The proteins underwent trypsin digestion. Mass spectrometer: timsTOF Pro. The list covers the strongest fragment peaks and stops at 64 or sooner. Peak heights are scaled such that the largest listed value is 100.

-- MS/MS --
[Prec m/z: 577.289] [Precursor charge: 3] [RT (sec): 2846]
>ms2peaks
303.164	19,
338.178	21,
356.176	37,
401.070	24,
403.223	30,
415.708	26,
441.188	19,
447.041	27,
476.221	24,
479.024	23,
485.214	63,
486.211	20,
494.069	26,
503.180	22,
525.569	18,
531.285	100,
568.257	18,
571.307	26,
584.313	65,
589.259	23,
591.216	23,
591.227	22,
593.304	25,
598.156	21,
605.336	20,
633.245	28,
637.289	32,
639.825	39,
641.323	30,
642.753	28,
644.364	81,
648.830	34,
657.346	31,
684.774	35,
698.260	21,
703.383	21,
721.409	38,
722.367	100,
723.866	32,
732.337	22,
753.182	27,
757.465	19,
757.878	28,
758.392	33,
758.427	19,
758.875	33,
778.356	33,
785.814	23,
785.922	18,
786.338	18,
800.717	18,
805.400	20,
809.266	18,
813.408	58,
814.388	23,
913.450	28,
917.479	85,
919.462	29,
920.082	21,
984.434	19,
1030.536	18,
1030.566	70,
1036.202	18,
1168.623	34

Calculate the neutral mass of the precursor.
The neutral mass is 1728.845 Da, from (m/z − 1.00728) × 3.

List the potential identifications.
  SQAFEHLC[Carbamidomethyl]LLQEVR (confidence 99%)

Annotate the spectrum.
y3+: 403.223
y4+: 531.285
y9++: 584.313
y10-H2O++: 639.825
y5+: 644.364
y10++: 648.830
y11++: 722.367
y6+: 757.465
y12++: 757.878
y13-NH3++: 813.408
y7+: 917.479
y8+: 1030.566

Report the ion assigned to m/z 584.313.
The peak at m/z 584.313 is the ion y9++, which here means the last 9 residues (HLCLLQEVR), charge 2+.